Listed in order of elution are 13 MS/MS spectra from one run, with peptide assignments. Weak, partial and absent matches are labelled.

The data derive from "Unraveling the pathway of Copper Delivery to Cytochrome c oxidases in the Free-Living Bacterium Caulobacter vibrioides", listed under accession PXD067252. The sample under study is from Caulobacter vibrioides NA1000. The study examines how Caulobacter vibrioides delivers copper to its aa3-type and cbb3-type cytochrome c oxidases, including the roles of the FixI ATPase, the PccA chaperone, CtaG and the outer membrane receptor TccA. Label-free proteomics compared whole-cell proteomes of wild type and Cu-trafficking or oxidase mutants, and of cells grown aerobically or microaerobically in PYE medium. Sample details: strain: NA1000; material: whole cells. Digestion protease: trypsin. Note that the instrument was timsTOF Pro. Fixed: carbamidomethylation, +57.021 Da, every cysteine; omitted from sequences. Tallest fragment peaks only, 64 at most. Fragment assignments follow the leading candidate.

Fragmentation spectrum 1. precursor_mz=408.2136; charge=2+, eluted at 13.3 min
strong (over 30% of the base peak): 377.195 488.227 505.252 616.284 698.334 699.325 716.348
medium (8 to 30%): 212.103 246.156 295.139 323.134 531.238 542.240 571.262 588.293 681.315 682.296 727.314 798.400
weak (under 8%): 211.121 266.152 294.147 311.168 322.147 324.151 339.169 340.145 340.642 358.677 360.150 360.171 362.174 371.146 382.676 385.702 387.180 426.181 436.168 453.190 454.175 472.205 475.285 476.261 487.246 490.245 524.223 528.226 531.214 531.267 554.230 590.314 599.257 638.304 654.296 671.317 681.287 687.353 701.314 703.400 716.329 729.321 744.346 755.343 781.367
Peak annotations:
716.348	y6
698.334	y6-18
488.227	y4-17
505.252	y4
699.325	y6-17
377.195	y3
246.156	y2
571.262	y5-17
212.103	internal QT(-h2o)
588.293	y5
360.171	y3-17
358.677	y6^2+
487.246	y4-18
311.168	b3
294.147	b3-17
Rank 1: VQT(-h2o)QMAR
Conf.: fairly confident
Calculated monoisotopic mass: 814.4120 Da; Mass error: +0.8 ppm; Share of listed intensity explained: 57%; Bond coverage: 5 of 6; Order not shown by the fragments: A6-R7

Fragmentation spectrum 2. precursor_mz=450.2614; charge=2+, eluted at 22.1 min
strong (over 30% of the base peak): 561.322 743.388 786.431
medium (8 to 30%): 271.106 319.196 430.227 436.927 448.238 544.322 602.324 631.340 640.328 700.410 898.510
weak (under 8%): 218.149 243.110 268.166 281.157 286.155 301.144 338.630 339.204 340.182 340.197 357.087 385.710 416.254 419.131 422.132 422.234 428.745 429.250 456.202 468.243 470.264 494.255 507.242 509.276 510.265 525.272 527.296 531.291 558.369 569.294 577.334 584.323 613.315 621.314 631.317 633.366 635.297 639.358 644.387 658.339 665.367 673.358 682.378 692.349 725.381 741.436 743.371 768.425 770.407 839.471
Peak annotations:
786.431	y8
561.322	y5
448.238	y4
319.196	y3
430.227	y4-18
339.204	b4
218.149	y2
768.425	y8-18
682.378	b7
268.166	b3
Rank 1: LAT(-h2o)ALETAK
Conf.: fairly confident
Calculated monoisotopic mass: 898.5124 Da; Mass error: -4.6 ppm; Share of listed intensity explained: 39%; Bond coverage: 6 of 8; Order not shown by the fragments: A2-T3, A8-K9

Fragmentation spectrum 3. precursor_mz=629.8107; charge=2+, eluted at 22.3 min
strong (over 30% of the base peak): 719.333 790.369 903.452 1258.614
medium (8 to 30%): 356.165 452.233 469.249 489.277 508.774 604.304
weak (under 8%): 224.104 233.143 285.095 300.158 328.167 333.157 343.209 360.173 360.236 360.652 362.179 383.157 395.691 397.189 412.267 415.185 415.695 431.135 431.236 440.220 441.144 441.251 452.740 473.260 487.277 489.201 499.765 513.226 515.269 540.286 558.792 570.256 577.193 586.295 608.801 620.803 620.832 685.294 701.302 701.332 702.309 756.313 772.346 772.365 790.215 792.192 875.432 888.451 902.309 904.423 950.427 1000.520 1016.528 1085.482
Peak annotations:
1258.614	precursor
790.369	y7
719.333	y6
903.452	y8
452.233	y8^2+
356.165	b3
469.249	b4
604.304	y5
489.277	y4
508.774	y9^2+
395.691	y7^2+
620.803	precursor-18^2+
441.251	a4
540.286	b5
360.173	y6^2+
360.236	y3
586.295	y5-18
328.167	a3
499.765	y9-18^2+
772.365	y7-18
702.309	y6-17
300.158	internal LAD
415.185	internal LADD
1016.528	y9
701.332	y6-18
343.209	y3-17
Rank 1: (pyro)-EMILADDEKGR
Conf.: leaning

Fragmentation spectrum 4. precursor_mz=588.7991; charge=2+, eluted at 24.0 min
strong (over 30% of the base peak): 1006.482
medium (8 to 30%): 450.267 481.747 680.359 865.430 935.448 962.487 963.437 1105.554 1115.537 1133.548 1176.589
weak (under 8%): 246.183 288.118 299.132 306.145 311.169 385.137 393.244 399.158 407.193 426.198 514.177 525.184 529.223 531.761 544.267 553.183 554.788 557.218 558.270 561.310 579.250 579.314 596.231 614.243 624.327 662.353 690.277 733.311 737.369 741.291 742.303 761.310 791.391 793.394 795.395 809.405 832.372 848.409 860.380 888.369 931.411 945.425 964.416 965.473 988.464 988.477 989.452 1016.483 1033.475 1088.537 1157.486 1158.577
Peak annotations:
1006.482	y10
1176.589	precursor
935.448	y9
680.359	y6
450.267	y4
1105.554	y11
579.314	y5
848.409	y8-18
809.405	y7
931.411	b10
393.244	y3
988.477	y10-18
1088.537	y11-17
989.452	y10-17
288.118	internal GET
311.169	b4
662.353	y6-18
544.267	y11-18^2+
791.391	y7-18
561.310	y5-18
246.183	y2
Rank 1: AVAS(-h2o)GETEGFVK
Conf.: tentative
Lower-ranked matches: AVASGE(-h2o)TEGFVK, doubtful

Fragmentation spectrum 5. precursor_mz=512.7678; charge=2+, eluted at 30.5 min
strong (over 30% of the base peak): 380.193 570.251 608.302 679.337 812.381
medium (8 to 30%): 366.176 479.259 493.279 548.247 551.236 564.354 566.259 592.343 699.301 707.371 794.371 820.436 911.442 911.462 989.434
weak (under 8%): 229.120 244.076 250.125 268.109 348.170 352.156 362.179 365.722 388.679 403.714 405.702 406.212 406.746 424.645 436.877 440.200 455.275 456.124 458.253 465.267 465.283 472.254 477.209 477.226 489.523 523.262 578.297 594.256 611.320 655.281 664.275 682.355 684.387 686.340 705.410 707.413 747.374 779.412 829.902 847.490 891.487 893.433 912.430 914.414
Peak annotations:
812.381	y7
570.251	y5
380.193	internal IEH
493.279	internal IEHL
699.301	y6
911.442	y8
479.259	internal VIEH
592.343	b5
366.176	internal HLD
794.371	y7-18
891.487	b8
893.433	y8-18
362.179	internal IEH-18
Rank 1: IVIEHLDAD
Conf.: confident
Calculated monoisotopic mass: 1023.5237 Da; Mass error: -2.6 ppm; Share of listed intensity explained: 49%; Bond coverage: 6 of 8; Order not shown by the fragments: L6-A8

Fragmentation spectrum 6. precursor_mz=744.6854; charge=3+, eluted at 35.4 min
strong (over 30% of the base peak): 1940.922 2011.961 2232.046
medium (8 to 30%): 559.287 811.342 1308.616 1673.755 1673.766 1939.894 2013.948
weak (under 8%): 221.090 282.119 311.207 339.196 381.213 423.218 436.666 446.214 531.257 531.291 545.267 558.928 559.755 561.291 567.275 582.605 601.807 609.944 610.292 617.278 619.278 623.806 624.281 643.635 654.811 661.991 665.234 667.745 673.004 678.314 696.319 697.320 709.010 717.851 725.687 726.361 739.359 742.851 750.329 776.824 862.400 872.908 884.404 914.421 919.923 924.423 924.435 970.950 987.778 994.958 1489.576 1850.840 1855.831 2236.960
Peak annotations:
2232.046	precursor
2011.961	y19
1940.922	y18
1673.766	y15
1308.616	b13
559.287	b6
811.342	y7
531.291	a6
970.950	y18^2+
924.435	y8
381.213	y3
654.811	b13^2+
914.421	y17^2+
567.275	y5
531.257	y9^2+
678.314	y6-18
696.319	y6
559.755	y10^2+
872.908	y16^2+
221.090	b2
617.278	y11^2+
Rank 1: GYALT(-h2o)APLTEDGHIDEGEYAK
Conf.: fairly confident
Calculated monoisotopic mass: 2231.0382 Da; Mass error: -1.7 ppm; Share of listed intensity explained: 67%; Bond coverage: 13 of 20; Order not shown by the fragments: G1-Y2, P7-E10, G17-E18, Y19-K21

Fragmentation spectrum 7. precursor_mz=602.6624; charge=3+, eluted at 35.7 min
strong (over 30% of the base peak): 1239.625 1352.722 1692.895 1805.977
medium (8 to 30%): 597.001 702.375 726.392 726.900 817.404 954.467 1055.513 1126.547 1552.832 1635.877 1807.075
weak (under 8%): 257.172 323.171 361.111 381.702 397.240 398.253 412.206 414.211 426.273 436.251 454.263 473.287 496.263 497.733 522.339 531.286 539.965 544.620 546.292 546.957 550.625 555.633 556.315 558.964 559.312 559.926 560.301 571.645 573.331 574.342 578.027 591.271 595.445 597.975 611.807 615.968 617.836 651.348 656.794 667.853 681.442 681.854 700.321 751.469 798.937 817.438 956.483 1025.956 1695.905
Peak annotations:
1805.977	precursor
1692.895	y16
1352.722	y12
1239.625	y11
1126.547	y10
954.467	y8
817.404	y7
726.900	y13^2+ 13C
726.392	y13^2+
1552.832	y14
1055.513	y9
1635.877	y15
702.375	y6
667.853	y12-18^2+
436.251	b5-18
426.273	a5
611.807	y11-17^2+
751.469	b8
454.263	b5
573.331	y5
556.315	y5-17
Rank 1: LGT(-h2o)TVLIATHDEDLVAR
Conf.: tentative
Lower-ranked matches: LGTT(-h2o)VLIATHDEDLVAR, doubtful

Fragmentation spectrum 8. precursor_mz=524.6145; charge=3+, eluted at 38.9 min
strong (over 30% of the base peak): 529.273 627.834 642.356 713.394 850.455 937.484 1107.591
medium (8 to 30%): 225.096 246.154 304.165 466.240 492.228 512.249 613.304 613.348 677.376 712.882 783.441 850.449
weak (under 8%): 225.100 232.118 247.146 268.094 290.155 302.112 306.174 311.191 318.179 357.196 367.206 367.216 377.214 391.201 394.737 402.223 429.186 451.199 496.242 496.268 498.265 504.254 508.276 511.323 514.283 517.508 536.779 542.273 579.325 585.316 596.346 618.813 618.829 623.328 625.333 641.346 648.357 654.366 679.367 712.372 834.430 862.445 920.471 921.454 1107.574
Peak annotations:
713.394	y7
1107.591	y11
642.356	y6
937.484	y9
529.273	y5
627.834	y12^2+
850.455	y8
677.376	y13^2+
304.165	internal VFG
246.154	y2
512.249	y5-17
712.882	y14^2+
225.100	internal SH
625.333	y6-17
318.179	b3
247.146	internal VF
618.829	y12-18^2+
504.254	b5-18
920.471	y9-17
357.196	y7^2+
Rank 1: FAVFGLSHALAT(-h2o)EAR
Conf.: tentative
Lower-ranked matches: FAVFGLSHALATE(-h2o)AR, doubtful

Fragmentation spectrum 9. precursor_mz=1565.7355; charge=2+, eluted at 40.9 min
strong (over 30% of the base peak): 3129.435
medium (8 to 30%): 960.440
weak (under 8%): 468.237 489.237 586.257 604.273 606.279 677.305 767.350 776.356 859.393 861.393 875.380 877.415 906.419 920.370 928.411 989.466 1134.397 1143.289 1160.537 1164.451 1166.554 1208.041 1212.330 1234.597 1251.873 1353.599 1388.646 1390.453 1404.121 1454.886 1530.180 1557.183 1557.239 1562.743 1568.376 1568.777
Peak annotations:
3129.435	precursor
960.440	y10
859.393	y9
489.237	y5
1160.537	y12
604.273	y6
468.237	b5
586.257	y6-18
Rank 1: DAPALAAAACSASPMWAANAATVTPSADAADGR selected as M+1
Conf.: tentative
Lower-ranked matches: DAPALAAAACSASPMWAAN(deam)AATVTPSADAADGR, doubtful

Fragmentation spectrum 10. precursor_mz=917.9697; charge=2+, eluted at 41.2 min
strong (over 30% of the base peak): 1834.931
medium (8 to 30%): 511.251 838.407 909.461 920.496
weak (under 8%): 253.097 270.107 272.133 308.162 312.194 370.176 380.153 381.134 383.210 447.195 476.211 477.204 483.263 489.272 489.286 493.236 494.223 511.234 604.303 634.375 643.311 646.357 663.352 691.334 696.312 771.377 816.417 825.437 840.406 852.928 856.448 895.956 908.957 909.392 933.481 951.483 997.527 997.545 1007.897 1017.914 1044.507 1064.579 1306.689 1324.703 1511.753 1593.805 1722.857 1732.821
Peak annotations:
1834.931	precursor
511.251	b5
909.461	precursor-17^2+
838.407	y7
494.223	b5-17
951.483	y8
1324.703	y11
997.527	b9
1593.805	y14
691.334	y6
493.236	b5-18
308.162	b3-17
272.133	y2-17
604.303	y5
771.377	b7
489.272	y4
908.957	precursor-18^2+
1064.579	y9
852.928	y15-17^2+
1306.689	y11-18
933.481	y8-18
270.107	internal T(-h2o)GE
Rank 1: LQT(-h2o)GEPYLIFSDTVNR
Conf.: leaning
Lower-ranked matches: LQTGE(-h2o)PYLIFSDTVNR, doubtful

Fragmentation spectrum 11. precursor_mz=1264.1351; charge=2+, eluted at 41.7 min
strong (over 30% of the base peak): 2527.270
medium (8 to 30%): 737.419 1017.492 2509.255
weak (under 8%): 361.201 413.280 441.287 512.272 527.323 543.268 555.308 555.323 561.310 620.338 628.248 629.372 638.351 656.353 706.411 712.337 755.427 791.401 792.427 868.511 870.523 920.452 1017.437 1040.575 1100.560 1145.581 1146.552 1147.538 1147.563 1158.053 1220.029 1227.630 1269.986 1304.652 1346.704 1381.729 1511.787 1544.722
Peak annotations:
2527.270	precursor
1017.492	y8
737.419	b8-18
361.201	y2
638.351	b7-18
755.427	b8
555.308	b6
1147.563	y9 13C
868.511	b9
1146.552	y9
656.353	b7
1158.053	y22^2+
791.401	y6
1381.729	b15
1544.722	y14
1040.575	b11
561.310	y4
1100.560	y21^2+
920.452	y7
Rank 1: VLDGAVTVLDGNAGVEPQ(deam)TETVWR
Conf.: confident
Calculated monoisotopic mass: 2526.2602 Da; Mass error: -1.8 ppm; Share of listed intensity explained: 77%; Bond coverage: 14 of 23; Order not shown by the fragments: V1-L2, G4-V6, N12-V15, T19-E20, T21-V22, W23-R24

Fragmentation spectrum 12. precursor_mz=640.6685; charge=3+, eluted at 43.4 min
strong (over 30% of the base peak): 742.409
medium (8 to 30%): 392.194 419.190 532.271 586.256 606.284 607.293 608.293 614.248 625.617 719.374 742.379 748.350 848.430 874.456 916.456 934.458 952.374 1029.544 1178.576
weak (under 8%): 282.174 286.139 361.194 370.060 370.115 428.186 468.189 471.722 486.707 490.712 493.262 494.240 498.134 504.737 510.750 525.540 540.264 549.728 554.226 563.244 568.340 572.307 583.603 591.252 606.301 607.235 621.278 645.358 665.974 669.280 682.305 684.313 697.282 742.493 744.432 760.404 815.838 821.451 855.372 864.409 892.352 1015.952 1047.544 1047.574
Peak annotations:
742.409	y6
1029.544	b10-18
934.458	b9
748.350	b7
419.190	y3
532.271	y4
916.456	b9-18
1178.576	b11
645.358	y5
1047.544	b10
Rank 1: VDDHPLAVSIMPLIEDR
Conf.: fairly confident
Calculated monoisotopic mass: 1918.9822 Da; Mass error: +0.7 ppm; Share of listed intensity explained: 34%; Bond coverage: 7 of 16; Order not shown by the fragments: V1-A7, V8-S9, E15-R17

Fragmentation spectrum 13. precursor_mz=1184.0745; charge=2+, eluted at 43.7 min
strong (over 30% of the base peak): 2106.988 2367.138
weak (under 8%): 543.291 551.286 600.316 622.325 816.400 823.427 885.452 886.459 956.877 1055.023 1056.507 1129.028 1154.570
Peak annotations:
2367.138	precursor
2106.988	y22
543.291	b5
622.325	y6
551.286	y5
600.316	b6
Rank 1: IFPGQGSQSVGMGADLAEAFSAAR
Conf.: tentative